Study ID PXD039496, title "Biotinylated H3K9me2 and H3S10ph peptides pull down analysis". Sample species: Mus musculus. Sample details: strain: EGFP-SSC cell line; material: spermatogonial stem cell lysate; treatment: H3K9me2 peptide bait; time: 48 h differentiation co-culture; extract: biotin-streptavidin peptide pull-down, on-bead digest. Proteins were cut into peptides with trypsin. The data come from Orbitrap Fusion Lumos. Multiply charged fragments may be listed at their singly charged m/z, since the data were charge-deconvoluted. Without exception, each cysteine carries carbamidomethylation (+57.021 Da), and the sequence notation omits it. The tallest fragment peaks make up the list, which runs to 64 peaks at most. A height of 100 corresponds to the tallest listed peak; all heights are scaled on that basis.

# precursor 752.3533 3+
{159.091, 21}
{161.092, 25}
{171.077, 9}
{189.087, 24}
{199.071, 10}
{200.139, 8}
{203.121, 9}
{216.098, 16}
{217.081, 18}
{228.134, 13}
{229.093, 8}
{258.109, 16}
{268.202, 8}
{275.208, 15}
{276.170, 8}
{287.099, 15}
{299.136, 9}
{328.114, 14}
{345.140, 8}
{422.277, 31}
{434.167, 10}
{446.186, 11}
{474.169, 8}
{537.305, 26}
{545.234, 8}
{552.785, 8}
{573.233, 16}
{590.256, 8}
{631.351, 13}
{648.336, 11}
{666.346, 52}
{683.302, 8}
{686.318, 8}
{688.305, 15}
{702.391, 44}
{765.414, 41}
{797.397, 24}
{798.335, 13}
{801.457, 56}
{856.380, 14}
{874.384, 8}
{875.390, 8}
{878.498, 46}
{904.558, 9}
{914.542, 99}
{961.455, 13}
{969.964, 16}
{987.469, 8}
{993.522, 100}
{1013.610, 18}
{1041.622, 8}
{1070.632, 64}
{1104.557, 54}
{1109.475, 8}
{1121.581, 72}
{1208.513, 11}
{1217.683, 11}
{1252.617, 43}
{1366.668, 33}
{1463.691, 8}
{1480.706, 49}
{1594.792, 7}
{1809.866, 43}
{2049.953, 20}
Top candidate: TSQESELNNMQDLVEDFKK, probability 99%
Calculated monoisotopic mass: 2254.0423 Da
Mass error: -1.9 ppm
Explained intensity: 62%
Backbone bonds with an ion: 15 of 18
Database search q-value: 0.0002
From protein: Keratin, type II cytoskeletal 2 epidermal (Krt2, Q3TTY5)
Protein positions: 269-287
Protein's organism: Mus musculus
Residues the ladder does not order: T1-S2, S5-E6
Interpreted peaks:
- a2, 161.092
- b2-H2O, 171.077
- b2, 189.087
- internal-ES-H2O, 199.071
- internal-LN-CO, 200.139
- internal-SQ, 216.098
- internal-ES, 217.081
- internal-LN, 228.134
- internal-NN, 229.093
- internal-QE, 258.109
- y2, 275.208
- internal-FK, 276.170
- b3-H2O, 299.136
- internal-SQE, 345.140
- y3, 422.277
- b4, 446.186
- y4, 537.305
- y9-NH3++, 552.785
- y5-H2O, 648.336
- y5, 666.346
- y6, 765.414
- y13++, 797.397
- y7, 878.498
- y16-NH3++, 961.455
- y16++, 969.964
- y8, 993.522
- y9-NH3, 1104.557
- y9, 1121.581
- y10, 1252.617
- y11, 1366.668
- y12-NH3, 1463.691
- y12, 1480.706
- y15, 1809.866
- y17-NH3, 2049.953